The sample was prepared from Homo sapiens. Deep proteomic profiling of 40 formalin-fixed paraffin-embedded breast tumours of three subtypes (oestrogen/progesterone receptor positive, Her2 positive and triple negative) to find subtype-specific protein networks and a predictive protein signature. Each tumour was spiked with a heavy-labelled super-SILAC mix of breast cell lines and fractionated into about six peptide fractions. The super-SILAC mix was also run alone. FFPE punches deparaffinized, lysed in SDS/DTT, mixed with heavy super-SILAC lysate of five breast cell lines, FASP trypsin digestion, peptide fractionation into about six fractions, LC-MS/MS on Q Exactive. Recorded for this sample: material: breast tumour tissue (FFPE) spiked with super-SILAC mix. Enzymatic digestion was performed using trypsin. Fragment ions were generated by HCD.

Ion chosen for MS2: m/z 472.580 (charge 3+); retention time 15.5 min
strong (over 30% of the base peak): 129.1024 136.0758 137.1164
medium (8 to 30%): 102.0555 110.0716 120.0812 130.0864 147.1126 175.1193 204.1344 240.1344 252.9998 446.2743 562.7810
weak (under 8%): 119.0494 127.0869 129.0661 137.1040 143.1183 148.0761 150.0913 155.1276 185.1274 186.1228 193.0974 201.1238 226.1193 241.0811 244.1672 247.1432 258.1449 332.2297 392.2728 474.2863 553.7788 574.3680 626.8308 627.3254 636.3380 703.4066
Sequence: YKEEYEKNKGK
ID confidence: 99%
Calculated monoisotopic mass: 1414.7092 Da
Bond coverage: 8 of 10
Order not shown by the fragments: E3-Y5
Identified fragments:
Imm-E 102.0555
y1-H2O 129.1024
y1-NH3 130.0864
Imm-Y 136.0758
y1 147.1126
y2-H2O 186.1228
y2 204.1344
y3 332.2297
y4 446.2743
y9-H2O^2+ 553.7788
y9^2+ 562.7810
y5 574.3680
y10^2+ 626.8308
y6 703.4066